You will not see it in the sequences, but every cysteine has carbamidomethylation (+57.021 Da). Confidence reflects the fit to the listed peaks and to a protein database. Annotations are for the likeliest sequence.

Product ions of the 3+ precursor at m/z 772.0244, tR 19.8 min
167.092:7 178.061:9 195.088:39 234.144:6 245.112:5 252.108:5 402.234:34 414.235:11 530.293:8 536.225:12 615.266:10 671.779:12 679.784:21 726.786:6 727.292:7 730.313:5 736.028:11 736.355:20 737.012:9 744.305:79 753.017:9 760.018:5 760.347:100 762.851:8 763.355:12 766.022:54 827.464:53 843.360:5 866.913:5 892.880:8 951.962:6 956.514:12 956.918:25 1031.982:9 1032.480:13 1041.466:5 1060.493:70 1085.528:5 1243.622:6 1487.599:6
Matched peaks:
mz,ion
234.144,y2
402.234,y4
530.293,y5
827.464,y8
414.235,y8++
956.514,y9
1243.622,y12
951.962,y17++
1031.982,y18++
1060.493,y19++
753.017,y20+++
195.088,b2
252.108,b3
536.225,b9++
615.266,b11++
679.784,b12++
1487.599,b13
744.305,b13++
843.360,b15++
892.880,b16++
956.918,b17++
167.092,a2
766.022,precursor-H2O+++
1032.480,y18++ isotope
Proposed peptide: GHGCCTRELGTEEPTVQPASK (99%)
Molecular formula: C93H152N30O35S2; Monoisotopic mass: 2313.0478 Da; Precursor error: +1.6 ppm; Intensity explained: 69%; Cleavages seen: 12 of 20; Order not shown by the fragments: C5-L9, G10-T11, P14-T15, P18-A19, S20-K21

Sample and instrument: Sample details: run type: standard. The technique used to fragment the peptides was HCD. No biological sample was used; the peptides were synthesised.